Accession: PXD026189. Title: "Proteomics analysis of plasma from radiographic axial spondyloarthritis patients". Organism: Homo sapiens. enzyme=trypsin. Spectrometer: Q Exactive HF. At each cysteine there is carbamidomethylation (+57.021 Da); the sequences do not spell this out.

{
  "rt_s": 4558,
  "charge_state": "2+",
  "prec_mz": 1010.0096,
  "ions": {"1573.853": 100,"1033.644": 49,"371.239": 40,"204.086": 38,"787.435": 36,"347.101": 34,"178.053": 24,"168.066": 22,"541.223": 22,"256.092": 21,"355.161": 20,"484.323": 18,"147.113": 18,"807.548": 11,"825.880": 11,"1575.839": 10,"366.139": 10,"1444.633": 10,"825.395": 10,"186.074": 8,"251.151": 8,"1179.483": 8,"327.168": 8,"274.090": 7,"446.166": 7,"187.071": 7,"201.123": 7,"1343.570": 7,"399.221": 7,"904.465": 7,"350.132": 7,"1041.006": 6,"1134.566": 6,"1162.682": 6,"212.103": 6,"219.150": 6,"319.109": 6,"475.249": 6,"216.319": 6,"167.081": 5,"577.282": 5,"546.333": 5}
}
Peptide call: GECVPGEQEPEPILIPRV, probability 0.90
Matched intensity: 54% | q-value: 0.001 | Species: Homo sapiens | Peptide ends: one end was not made by the enzyme | Residues the ladder does not order: G1-E2, P5-Q8, P10-E11, P12-L14, P16-V18
Fragment assignments:
* 187.071 = b2
* 319.109 = a3
* 347.101 = b3
* 355.161 = QEP internal
* 371.239 = y3
* 446.166 = b4
* 484.323 = y4
* 541.223 = PGEQE internal
* 787.435 = y14^2
* 807.548 = y7
* 1033.644 = y9
* 1162.682 = y10
* 1573.853 = y14